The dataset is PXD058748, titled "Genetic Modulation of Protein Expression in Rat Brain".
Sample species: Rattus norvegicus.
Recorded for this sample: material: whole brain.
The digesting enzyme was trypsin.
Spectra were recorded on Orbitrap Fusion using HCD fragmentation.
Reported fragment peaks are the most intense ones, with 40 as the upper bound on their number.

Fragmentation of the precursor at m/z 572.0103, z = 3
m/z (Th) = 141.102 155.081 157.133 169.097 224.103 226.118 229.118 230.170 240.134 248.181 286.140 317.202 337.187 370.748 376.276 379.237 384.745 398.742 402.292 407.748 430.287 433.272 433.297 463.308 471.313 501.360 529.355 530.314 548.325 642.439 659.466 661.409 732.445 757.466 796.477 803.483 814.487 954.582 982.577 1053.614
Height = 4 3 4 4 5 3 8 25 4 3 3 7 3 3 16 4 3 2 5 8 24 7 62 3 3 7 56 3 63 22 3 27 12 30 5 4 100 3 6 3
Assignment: [+229.1629]-SLVLDGPAALDGK[+229.1629]
How sure: 99%
Modifications: a TMT 6/10/11-plex tag on the N-terminus and a TMT 6/10/11-plex tag on K13
Intensity explained: 91%
Bond coverage: 12 of 12
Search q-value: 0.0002
Neutral mass: 1713.009 Da
Stretches of unproven order: none
Assigned peaks: 141.10 is int PA-CO, 155.08 is int GP, 169.10 is int PA, 226.12 is int GPA, 229.12 is int LD, 230.17 is tag ion, 240.13 is int PAA, 286.14 is int LDG, 317.20 is b1, 376.28 is y1, 402.29 is a2, 430.29 is b2, 433.30 is y2, 501.36 is a3, 529.36 is b3, 530.31 is y3-H2O, 548.33 is y3, 642.44 is b4, 661.41 is y4, 732.45 is y5, 757.47 is b5, 796.48 is b6-H2O, 803.48 is y6, 814.49 is b6, 954.58 is a8, 982.58 is b8, 1053.61 is b9